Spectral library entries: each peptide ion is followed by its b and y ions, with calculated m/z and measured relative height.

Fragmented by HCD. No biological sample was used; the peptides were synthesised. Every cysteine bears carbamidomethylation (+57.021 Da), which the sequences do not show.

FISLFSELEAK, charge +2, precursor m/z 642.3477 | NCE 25
```text
- 147.113 / 20 = y(1)
- 218.150 / 50 = y(2)
- 261.160 / 440 = b(2)
- 347.193 / 30 = y(3)
- 348.192 / 170 = b(3)
- 412.213 / 10 = y(7) 2+
- 460.277 / 30 = y(4)
- 461.276 / 30 = b(4)
- 512.271 / 20 = y(9) 2+
- 568.814 / 10 = y(10) 2+
- 589.319 / 30 = y(5)
- 608.344 / 20 = b(5)
- 676.351 / 190 = y(6)
- 823.420 / 330 = y(7)
- 824.419 / 120 = b(7)
- 936.504 / 120 = y(8)
- 937.503 / 60 = b(8)
- 1023.536 / 999 = y(9)
- 1136.620 / 20 = y(10)
```

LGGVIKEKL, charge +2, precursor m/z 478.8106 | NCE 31
```text
- 132.102 / 140 = y(1)
- 171.113 / 270 = b(2)
- 228.134 / 300 = b(3)
- 260.197 / 140 = y(2)
- 315.713 / 40 = y(5) 2+
- 327.203 / 290 = b(4)
- 365.247 / 50 = y(6) 2+
- 389.239 / 100 = y(3)
- 393.758 / 160 = y(7) 2+
- 413.263 / 100 = b(8) 2+
- 422.269 / 569 = y(8) 2+
- 440.287 / 30 = b(5)
- 517.334 / 390 = y(4)
- 630.419 / 480 = y(5)
- 697.424 / 60 = b(7)
- 729.487 / 60 = y(6)
- 786.508 / 260 = y(7)
- 825.519 / 80 = b(8)
- 843.530 / 999 = y(8)
```

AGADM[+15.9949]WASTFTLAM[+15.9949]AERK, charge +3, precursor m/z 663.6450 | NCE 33
```text
- 129.066 / 509 = b(2)
- 147.113 / 200 = y(1)
- 200.103 / 240 = b(3)
- 303.214 / 310 = y(2)
- 315.130 / 240 = b(4)
- 325.668 / 60 = y(5) 2+
- 361.187 / 250 = y(6) 2+
- 417.729 / 100 = y(7) 2+
- 432.257 / 150 = y(3)
- 462.165 / 120 = b(5)
- 468.253 / 210 = y(8) 2+
- 503.294 / 420 = y(4)
- 541.787 / 160 = y(9) 2+
- 592.311 / 160 = y(10) 2+
- 635.827 / 500 = y(11) 2+
- 648.245 / 110 = b(6)
- 650.329 / 549 = y(5)
- 671.345 / 939 = y(12) 2+
- 719.282 / 70 = b(7)
- 721.366 / 999 = y(6)
- 764.385 / 519 = y(13) 2+
- 834.450 / 509 = y(7)
- 837.903 / 90 = y(14) 2+
- 895.416 / 110 = y(15) 2+
- 907.361 / 40 = b(9)
- 935.498 / 599 = y(8)
- 1082.566 / 260 = y(9)
- 1183.614 / 140 = y(10)
- 1270.646 / 260 = y(11)
- 1341.683 / 140 = y(12)
```

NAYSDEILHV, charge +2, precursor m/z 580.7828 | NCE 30
```text
- 118.086 / 130 = y(1)
- 186.087 / 290 = b(2)
- 255.145 / 549 = y(2)
- 349.151 / 50 = b(3)
- 368.229 / 200 = y(3)
- 481.313 / 80 = y(4)
- 488.243 / 120 = y(8) 2+
- 610.356 / 150 = y(5)
- 725.383 / 360 = y(6)
- 812.415 / 999 = y(7)
- 975.478 / 250 = y(8)
```

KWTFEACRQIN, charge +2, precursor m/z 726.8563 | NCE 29
```text
- 133.061 / 146 = y(1)
- 246.145 / 73 = y(2)
- 315.182 / 293 = b(2)
- 416.229 / 171 = b(3)
- 530.305 / 73 = y(4)
- 540.258 / 73 = b(8) 2+
- 563.298 / 49 = b(4)
- 604.287 / 390 = b(9) 2+
- 660.830 / 585 = b(10) 2+
- 662.809 / 49 = y(10) 2+
- 690.335 / 146 = y(5)
- 692.340 / 73 = b(5)
- 761.372 / 317 = y(6)
- 763.377 / 49 = b(6)
- 890.415 / 293 = y(7)
- 1037.483 / 439 = y(8)
- 1138.531 / 999 = y(9)
- 1207.568 / 24 = b(9)
- 1324.610 / 341 = y(10)
```

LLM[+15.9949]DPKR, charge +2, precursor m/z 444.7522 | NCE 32
```text
- 175.119 / 240 = y(1)
- 227.175 / 280 = b(2)
- 303.214 / 10 = y(2)
- 331.668 / 310 = y(5) 2+
- 374.211 / 40 = b(3)
- 388.210 / 629 = y(6) 2+
- 400.267 / 999 = y(3)
- 489.238 / 50 = b(4)
- 515.294 / 330 = y(4)
- 662.329 / 969 = y(5)
- 775.413 / 230 = y(6)
```

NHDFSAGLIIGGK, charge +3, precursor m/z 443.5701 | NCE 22
```text
- 147.113 / 40 = y(1)
- 187.624 / 20 = y(4) 2+
- 204.134 / 60 = y(2)
- 244.166 / 190 = y(5) 2+
- 252.109 / 60 = b(2)
- 261.156 / 509 = y(3)
- 300.708 / 50 = y(6) 2+
- 301.122 / 40 = b(5) 2+
- 329.218 / 50 = y(7) 2+
- 336.640 / 30 = b(6) 2+
- 364.737 / 20 = y(8) 2+
- 365.151 / 120 = b(7) 2+
- 367.136 / 50 = b(3)
- 374.240 / 999 = y(4)
- 421.693 / 80 = b(8) 2+
- 478.235 / 40 = b(9) 2+
- 487.324 / 889 = y(5)
- 514.204 / 130 = b(4)
- 563.288 / 20 = b(11) 2+
- 600.408 / 140 = y(6)
- 601.237 / 200 = b(5)
- 657.429 / 420 = y(7)
- 672.274 / 100 = b(6)
- 728.466 / 90 = y(8)
- 729.295 / 699 = b(7)
- 842.379 / 529 = b(8)
- 955.463 / 80 = b(9)
```